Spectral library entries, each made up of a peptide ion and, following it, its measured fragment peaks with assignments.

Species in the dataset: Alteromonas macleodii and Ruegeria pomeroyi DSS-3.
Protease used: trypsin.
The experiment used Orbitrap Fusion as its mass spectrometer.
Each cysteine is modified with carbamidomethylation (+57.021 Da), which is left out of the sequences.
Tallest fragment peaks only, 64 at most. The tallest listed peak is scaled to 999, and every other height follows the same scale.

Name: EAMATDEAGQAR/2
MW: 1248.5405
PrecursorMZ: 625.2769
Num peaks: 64
155.08 171
158.09 29 y1-17
173.09 419 a2
175.09 141 int. AM-28
175.12 138 y1
183.08 191 b2-18
186.09 29 int. GQ
189.09 18 int. TD-28
199.07 18 int. TD-18
201.09 727 b2
203.08 145 int. AM
217.08 62 int. TD
229.13 38 y2-17
238.12 62
245.08 39 int. DE
246.16 89 y2
257.12 38 int. AGQ
270.11 38 int. ATD-18
286.12 67
287.10 27
288.12 23 int. ATD
304.13 52 a3
314.12 579 b3-18
316.11 37 int. DEA
328.11 23 int. TDE-18
332.13 216 b3
346.12 39 int. TDE
357.15 37
374.22 46 y3
375.17 23 a4
385.15 82 b4-18
397.19 22
399.15 28
403.17 38 b4
414.21 40 y4-17
415.20 25
417.16 34 int. ATDE
419.16 20 int. MATD
431.24 364 y4
440.20 20
450.71 89 y9-18(2+)
468.19 44
485.25 25 y5-17
486.20 80 b5-18
488.20 20
502.27 492 y5
516.23 57 y10-18(2+)
583.22 26
601.23 18 b6-18
607.26 19
613.31 81 y6-18
614.30 29
631.32 543 y6
729.32 31 y7-17
746.34 655 y7
803.37 37
829.38 55 y8-18
830.37 41
847.39 999 y8
857.38 26
900.42 131 y9-18
918.43 729 y9
1031.46 23 y10-18
1049.47 237 y10
Conf.: high, 99%